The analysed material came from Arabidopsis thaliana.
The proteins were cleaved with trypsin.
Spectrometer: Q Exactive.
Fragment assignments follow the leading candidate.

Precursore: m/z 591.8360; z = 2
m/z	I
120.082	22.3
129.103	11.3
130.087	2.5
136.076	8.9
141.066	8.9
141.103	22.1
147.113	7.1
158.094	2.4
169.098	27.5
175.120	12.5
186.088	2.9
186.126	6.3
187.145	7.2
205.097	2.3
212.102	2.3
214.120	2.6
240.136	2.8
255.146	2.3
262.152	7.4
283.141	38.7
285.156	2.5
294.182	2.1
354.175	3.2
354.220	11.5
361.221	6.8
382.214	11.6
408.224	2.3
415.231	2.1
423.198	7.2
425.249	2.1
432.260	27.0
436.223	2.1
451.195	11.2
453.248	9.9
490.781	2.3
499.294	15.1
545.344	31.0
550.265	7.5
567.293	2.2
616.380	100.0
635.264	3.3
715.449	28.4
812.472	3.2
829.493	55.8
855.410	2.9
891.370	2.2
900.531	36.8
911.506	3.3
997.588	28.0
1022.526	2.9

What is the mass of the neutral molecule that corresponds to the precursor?
1181.657 Da, obtained as 2 × (m/z − 1.00728).

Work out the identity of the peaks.
  175.120 y1
  262.152 y2
  361.221 y3
  432.260 y4
  545.344 y5
  616.380 y6
  715.449 y7
  829.493 y8
  900.531 y9
  997.588 y10
  499.294 y10²⁺
  186.088 b3
  283.141 b4
  354.175 b5
  567.293 b7
  415.231 y4-NH3
  812.472 y8-NH3
  490.781 y10-NH3²⁺
  451.195 b6-NH3
  550.265 b7-NH3
  158.094 a3
  255.146 a4
  141.103 internal AP-CO
  169.098 internal AP
  186.126 internal NV-CO
  214.120 internal NV
  240.136 internal APA
  285.156 internal ANV
  453.248 internal PANVA

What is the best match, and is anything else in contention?
GGAPANVAIAVSR 0.99